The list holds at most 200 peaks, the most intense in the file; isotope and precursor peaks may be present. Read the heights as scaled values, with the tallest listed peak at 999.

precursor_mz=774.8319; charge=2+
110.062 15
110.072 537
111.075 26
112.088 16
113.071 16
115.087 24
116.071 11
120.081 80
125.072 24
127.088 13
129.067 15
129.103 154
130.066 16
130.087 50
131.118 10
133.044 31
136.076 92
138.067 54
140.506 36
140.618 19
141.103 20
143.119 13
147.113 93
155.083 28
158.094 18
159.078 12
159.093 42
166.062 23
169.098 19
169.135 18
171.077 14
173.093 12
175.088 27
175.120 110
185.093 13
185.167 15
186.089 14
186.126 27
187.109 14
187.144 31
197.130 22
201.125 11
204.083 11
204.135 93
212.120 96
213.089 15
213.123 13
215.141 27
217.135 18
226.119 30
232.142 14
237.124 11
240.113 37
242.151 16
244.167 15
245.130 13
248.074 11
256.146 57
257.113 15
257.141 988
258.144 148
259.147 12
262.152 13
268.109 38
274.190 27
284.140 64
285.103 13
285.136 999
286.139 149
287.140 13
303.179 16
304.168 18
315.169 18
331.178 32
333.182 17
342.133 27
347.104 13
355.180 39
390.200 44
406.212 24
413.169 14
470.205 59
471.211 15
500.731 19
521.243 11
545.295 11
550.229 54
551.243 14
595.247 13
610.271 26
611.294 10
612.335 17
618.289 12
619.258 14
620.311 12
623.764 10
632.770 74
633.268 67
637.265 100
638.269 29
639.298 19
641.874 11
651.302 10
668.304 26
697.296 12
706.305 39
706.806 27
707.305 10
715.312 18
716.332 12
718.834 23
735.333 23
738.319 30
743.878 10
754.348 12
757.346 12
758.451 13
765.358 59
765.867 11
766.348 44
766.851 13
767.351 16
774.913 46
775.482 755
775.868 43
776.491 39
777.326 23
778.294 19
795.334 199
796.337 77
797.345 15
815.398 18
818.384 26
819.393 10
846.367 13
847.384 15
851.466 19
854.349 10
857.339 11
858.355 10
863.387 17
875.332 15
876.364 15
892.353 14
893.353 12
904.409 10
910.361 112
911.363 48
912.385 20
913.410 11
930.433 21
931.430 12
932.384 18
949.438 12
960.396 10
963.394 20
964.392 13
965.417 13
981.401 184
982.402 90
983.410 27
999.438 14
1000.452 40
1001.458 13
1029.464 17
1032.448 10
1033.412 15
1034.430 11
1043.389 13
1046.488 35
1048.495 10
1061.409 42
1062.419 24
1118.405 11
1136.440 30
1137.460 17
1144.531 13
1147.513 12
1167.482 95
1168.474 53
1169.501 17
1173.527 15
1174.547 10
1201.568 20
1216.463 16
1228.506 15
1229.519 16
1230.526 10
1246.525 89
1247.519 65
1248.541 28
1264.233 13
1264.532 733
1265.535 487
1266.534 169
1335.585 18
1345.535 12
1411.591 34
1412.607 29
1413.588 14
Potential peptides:
#1 HFPWADGTSC(cam)GEGK | 99%
Modifications: carbamidomethylation on C10; Chemical formula: C67H93N19O22S; Precursor error: +1.9 ppm; Cleavages seen: 13 of 13; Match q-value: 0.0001; Observed mass: 1547.649 Da
Interpreted peaks: 285.136 b2+ | 257.141 a2+ | 1264.532 y12+ | 110.072 immonium H | 1265.535 y12+ isotope | 795.334 y8+ | 981.401 y10+ | 1266.534 y12+ 2nd isotope | 129.103 y1-H2O+ | 286.139 b2+ isotope | 258.144 a2+ isotope | 910.361 y9+ | 637.265 y6+ | 1167.482 y11+ | 147.113 y1+ | 204.135 y2+ | 982.402 y10+ isotope | 1246.525 y12-H2O+ | 120.081 immonium F | 796.337 y8+ isotope | 632.770 y12++ | 633.268 y12++ isotope | 1247.519 y12-H2O+ isotope | 284.140 int(PW) | 470.205 int(PWAD) | 256.146 int(PW-CO) | 550.229 y5+ | 130.087 y1-NH3+ | 911.363 y9+ isotope | 390.200 y4+ | 159.093 immonium W | 706.305 y13++ | 355.180 int(PWA) | 1411.591 y13+ | 133.044 immonium C(cam) | 738.319 y7+ | 638.269 y6+ isotope | 983.410 y10+ 2nd isotope | 186.126 y2-H2O+ | 706.806 y13++ isotope | 111.075 immonium H isotope | 777.326 y8-H2O+ | 963.394 y10-H2O+ | 217.135 int(FP-CO) | 315.169 y3-H2O+ | 333.182 y3+ | 471.211 int(PWAD) isotope | 797.345 y8+ 2nd isotope | 619.258 y6-H2O+ | 892.353 y9-H2O+ | 187.109 y2-NH3+ | 999.438 b9+ | 347.104 int(C(cam)GE) | 964.392 y10-H2O+ isotope | 287.140 b2+ 2nd isotope | 245.130 int(FP) | 893.353 y9-H2O+ isotope | 697.296 y13-H2O++ | 1345.535 b12+ | 159.078 int(GT) | 259.147 a2+ 2nd isotope | 707.305 y13++ 2nd isotope | 623.764 y12-H2O++

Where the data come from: The analysed material came from Homo sapiens. Sample details: material: integrin adhesion complexes from keratinocytes; time: 72 h culture; extract: DTBP-crosslinked integrin adhesion complex isolation, in-gel trypsin digestion. Protein digestion was performed with trypsin. The data come from Q Exactive HF.